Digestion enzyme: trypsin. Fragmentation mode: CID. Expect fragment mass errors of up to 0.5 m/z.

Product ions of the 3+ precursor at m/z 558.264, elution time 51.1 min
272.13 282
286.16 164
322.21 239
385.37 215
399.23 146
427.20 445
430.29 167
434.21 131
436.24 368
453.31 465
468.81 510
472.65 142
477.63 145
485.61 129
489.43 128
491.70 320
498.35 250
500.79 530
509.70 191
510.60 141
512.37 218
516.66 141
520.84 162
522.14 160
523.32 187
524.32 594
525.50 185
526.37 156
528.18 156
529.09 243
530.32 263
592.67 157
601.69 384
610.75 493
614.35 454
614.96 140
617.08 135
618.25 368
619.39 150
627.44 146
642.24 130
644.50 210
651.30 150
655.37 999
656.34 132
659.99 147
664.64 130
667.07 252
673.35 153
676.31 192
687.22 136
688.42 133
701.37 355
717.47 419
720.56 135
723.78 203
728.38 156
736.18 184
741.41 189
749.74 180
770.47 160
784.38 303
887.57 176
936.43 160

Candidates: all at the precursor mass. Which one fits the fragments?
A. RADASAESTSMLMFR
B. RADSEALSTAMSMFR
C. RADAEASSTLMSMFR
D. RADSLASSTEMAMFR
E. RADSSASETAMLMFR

It's D: RADSLASSTEMAMFR.

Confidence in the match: 99%
Fragment ions: 655.37 [y5]; 524.32 [y4]; 500.79 [b10-H2O(2+)]; 610.75 [b12(2+)]; 453.31 [y3]; 614.35 [b6]; 436.24 [b9-H2O(2+) or y3-NH3]; 701.37 [b7]; 784.38 [y6]; 272.13 [b5(2+)]; 530.32 [y9(2+)]; 322.21 [y2]; 676.31 [b13(2+)]; 509.70 [b10(2+)]; 525.50 [y4 isotope]; 430.29 [b4]; 656.34 [y5 isotope]